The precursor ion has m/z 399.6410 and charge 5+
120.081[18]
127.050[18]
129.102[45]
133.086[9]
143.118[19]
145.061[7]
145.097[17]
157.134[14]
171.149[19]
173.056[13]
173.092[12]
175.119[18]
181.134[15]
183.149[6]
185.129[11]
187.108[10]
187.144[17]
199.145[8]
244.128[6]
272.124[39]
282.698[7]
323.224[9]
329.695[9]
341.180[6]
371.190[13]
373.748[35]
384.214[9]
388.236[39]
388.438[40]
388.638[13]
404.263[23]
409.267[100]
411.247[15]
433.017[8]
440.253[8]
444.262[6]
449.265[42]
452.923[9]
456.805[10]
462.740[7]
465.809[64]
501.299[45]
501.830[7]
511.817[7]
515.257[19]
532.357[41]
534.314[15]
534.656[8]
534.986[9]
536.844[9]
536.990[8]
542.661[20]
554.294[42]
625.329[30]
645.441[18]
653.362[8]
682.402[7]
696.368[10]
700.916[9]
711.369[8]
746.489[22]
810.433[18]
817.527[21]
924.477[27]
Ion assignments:
y1: 175.119
y3: 404.263
y4: 532.357
y5: 645.441
y5²⁺: 323.224
y18⁵⁺: 388.236
b2: 173.056
b3: 272.124
b4: 371.190
b7: 711.369
b8: 810.433
b9: 924.477
b9²⁺: 462.740
a2: 145.061
a3: 244.128
internal PKD: 341.180
internal VPKD: 440.253
internal PKDVN: 554.294
internal PKDVNV: 653.362
y18⁵⁺+i: 388.438
y18⁵⁺+2i: 388.638
ID: GDVVPKDVNVAIAAIKTKR (99%)
Mods: none
Calculated mass: 1993.1684 Da
Error: +0.1 ppm
Matched intensity: 34%
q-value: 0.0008
From protein: Tubulin alpha-8 chain (TUBA8, Q9NY65)
Measured neutral mass: 1993.169 Da

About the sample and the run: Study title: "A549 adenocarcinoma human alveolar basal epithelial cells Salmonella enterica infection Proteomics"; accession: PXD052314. Species in the dataset: Escherichia coli and Homo sapiens. The sample: strain: A549; material: cells. These are peptides measured without any protease digest. Instrument = Orbitrap Exploris 480; fragmentation = HCD.